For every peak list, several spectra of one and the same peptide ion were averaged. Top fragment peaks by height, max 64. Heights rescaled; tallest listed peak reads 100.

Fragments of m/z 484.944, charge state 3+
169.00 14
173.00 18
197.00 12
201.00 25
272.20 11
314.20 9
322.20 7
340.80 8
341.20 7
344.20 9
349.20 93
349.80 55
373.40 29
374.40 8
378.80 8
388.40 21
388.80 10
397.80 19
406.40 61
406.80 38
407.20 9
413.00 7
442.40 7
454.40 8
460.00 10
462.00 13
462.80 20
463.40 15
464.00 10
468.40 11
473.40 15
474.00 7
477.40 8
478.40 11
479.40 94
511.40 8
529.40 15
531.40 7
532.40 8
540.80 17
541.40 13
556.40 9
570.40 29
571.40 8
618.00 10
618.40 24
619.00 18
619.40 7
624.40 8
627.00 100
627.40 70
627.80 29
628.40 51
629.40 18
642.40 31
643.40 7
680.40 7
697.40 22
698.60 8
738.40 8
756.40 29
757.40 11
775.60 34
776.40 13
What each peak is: 272.20 = y(2); 697.40 = y(6); 349.20 = y(6) 2+; 406.40 = y(7) 2+; 462.80 = y(8) 2+; 570.40 = y(10) 2+; 627.00 = y(11) 2+; 314.20 = b(3); 529.40 = b(5); 642.40 = b(6); 756.40 = b(7); 378.80 = b(7) 2+; 540.80 = b(10) 2+; 680.40 = y(6)-NH3; 624.40 = b(6)-H2O; 738.40 = b(7)-H2O; 643.40 = b(6) isotope; 698.60 = y(6) isotope; 757.40 = b(7) isotope
Proposed peptides:
#1 SILSQINPNLTPR [0.99]
Mods: none | Formula: C63H109N19O20 | Share of listed intensity explained: 37% | Protein match: Zygote arrest protein 1 (zar1, Q7T3T8) | Residues: 56-68 | Species: Danio rerio | Stretches of unproven order: S1-I2, S4-Q5, P8-L10, P12-R13

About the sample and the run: The specimen is from Danio rerio. Ions fragmented via CID. Low-resolution MS/MS; allow 0.5 m/z on fragment masses.